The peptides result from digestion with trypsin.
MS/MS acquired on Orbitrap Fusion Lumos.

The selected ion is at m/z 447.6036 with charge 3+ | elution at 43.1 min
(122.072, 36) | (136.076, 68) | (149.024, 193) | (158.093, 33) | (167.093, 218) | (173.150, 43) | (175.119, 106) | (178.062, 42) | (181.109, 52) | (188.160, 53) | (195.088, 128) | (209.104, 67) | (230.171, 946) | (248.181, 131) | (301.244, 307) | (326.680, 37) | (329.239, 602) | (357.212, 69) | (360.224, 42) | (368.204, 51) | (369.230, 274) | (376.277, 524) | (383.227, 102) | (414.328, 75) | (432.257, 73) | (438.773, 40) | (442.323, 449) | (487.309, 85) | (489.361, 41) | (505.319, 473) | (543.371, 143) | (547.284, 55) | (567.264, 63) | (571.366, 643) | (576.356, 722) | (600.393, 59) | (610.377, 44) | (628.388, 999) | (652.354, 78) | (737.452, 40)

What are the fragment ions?
376.28 y1 +K(+229.16), 505.32 y2 +E, 576.36 y3 +A, 357.21 y4++ +H, 329.24 b1 +(+229.16)-V, 442.32 b2 +L, 571.37 b3 +E, 628.39 b4 +G, 383.23 b5++ +H, 487.31 y2-H2O, 610.38 b4-H2O, 301.24 a1, 414.33 a2, 543.37 a3, 600.39 a4, 167.09 GH-CO internal, 181.11 HA-CO internal, 195.09 GH internal, 209.10 HA internal, 230.17 tag ion

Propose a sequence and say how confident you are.
#1 (+229.16)-VLEGHAEK(+229.16)	confident